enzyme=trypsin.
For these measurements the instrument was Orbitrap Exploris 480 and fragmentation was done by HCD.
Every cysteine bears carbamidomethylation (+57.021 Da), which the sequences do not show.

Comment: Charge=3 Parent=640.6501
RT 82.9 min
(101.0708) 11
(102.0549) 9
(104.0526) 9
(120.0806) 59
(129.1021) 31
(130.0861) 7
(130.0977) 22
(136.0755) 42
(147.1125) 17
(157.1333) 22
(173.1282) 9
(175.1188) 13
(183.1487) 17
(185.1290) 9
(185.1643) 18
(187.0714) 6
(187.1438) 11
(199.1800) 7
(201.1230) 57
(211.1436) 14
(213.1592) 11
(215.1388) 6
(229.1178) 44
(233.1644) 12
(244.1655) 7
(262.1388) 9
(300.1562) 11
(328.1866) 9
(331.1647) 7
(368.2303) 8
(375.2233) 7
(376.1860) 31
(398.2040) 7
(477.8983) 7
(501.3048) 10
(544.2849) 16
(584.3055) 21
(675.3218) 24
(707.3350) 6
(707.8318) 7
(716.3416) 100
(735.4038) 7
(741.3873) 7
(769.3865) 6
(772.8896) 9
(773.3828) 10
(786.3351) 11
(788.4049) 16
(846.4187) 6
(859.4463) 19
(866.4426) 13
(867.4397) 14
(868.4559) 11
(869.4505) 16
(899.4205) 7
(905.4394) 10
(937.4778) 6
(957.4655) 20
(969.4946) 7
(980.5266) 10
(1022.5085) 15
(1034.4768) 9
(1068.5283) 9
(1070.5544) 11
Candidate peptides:
1. DLFIPGDKEGMNVELDK: near certain
Modified residues: none | Matched intensity: 48% | Bonds covered: 8 of 16 | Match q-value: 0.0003
Peak annotations:
(101.0708) 11 = none
(102.0549) 9 = immonium E
(104.0526) 9 = immonium M
(120.0806) 59 = immonium F
(129.1021) 31 = y1-H2O
(130.0861) 7 = y1-NH3
(130.0977) 22 = none
(136.0755) 42 = none
(147.1125) 17 = y1
(157.1333) 22 = none
(173.1282) 9 = none
(175.1188) 13 = none
(183.1487) 17 = internal-IP-CO
(185.1290) 9 = none
(185.1643) 18 = none
(187.0714) 6 = internal-EG
(187.1438) 11 = none
(199.1800) 7 = none
(201.1230) 57 = a2
(211.1436) 14 = internal-IP
(213.1592) 11 = none
(215.1388) 6 = none
(229.1178) 44 = b2
(233.1644) 12 = none
(244.1655) 7 = none
(262.1388) 9 = y2
(300.1562) 11 = none
(328.1866) 9 = none
(331.1647) 7 = none
(368.2303) 8 = none
(375.2233) 7 = y3
(376.1860) 31 = b3
(398.2040) 7 = internal-PGDK
(477.8983) 7 = none
(501.3048) 10 = none
(544.2849) 16 = none
(584.3055) 21 = none
(675.3218) 24 = none
(707.3350) 6 = y13-H2O(2+)
(707.8318) 7 = y13-NH3(2+)
(716.3416) 100 = y13(2+)
(735.4038) 7 = none
(741.3873) 7 = none
(769.3865) 6 = none
(772.8896) 9 = y14(2+)
(773.3828) 10 = none
(786.3351) 11 = none
(788.4049) 16 = none
(846.4187) 6 = y15(2+)
(859.4463) 19 = none
(866.4426) 13 = none
(867.4397) 14 = none
(868.4559) 11 = b8-H2O
(869.4505) 16 = none
(899.4205) 7 = none
(905.4394) 10 = y8
(937.4778) 6 = none
(957.4655) 20 = none
(969.4946) 7 = none
(980.5266) 10 = none
(1022.5085) 15 = none
(1034.4768) 9 = y9
(1068.5283) 9 = none
(1070.5544) 11 = none